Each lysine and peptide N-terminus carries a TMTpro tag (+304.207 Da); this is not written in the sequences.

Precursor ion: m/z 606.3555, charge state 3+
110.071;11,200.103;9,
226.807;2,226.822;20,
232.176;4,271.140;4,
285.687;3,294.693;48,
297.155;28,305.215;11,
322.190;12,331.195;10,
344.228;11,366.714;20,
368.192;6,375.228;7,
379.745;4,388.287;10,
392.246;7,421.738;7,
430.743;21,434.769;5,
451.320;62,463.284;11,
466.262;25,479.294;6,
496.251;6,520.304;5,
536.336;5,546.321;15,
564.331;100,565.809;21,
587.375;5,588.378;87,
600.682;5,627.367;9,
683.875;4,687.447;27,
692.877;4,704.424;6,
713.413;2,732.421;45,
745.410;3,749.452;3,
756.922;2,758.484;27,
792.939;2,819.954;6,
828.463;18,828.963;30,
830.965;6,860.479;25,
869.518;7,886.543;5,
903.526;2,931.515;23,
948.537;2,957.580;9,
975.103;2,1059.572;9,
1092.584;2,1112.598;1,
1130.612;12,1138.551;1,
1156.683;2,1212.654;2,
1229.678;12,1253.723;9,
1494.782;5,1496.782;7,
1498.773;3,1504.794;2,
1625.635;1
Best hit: SATPAQAQAVHK (near certain, 99%)
Chemical formula: C67[13C]14H135N19[15N]4O23 | Calculated mass: 1816.0452 Da | Share of listed intensity explained: 71% | Cleavages seen: 11 of 11 | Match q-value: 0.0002 | Observed mass: 1816.045 Da
Labelled peaks: Imm-H 110.071, int. AQ 200.103, int. AQA 271.140, y2++ 294.693, int. PAQ 297.155, tag ion 305.215, y3++ 344.228, int. PAQA 368.192, y4++ 379.745, b1+ 392.246, y1+ 451.320, b2+ 463.284, y6++ 479.294, int. PAQAQ 496.251, a3+ 536.336, b3-H2O+ 546.321, b3+ 564.331, y2+ 588.378, precursor-NH3+++ 600.682, y9++ 627.367, b11++ 683.875, y3+ 687.447, a5+ 704.424, y11++ 713.413, b5+ 732.421, y4+ 758.484, b6+ 860.479, y5-NH3+ 869.518, y5+ 886.543, a7+ 903.526, b7+ 931.515, y6+ 957.580, b8+ 1059.572, b9-H2O+ 1112.598, b9+ 1130.612, y8+ 1156.683, b10-NH3+ 1212.654, b10+ 1229.678, y9+ 1253.723

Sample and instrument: Enzyme: trypsin. The instrument in this experiment was Orbitrap Fusion Lumos.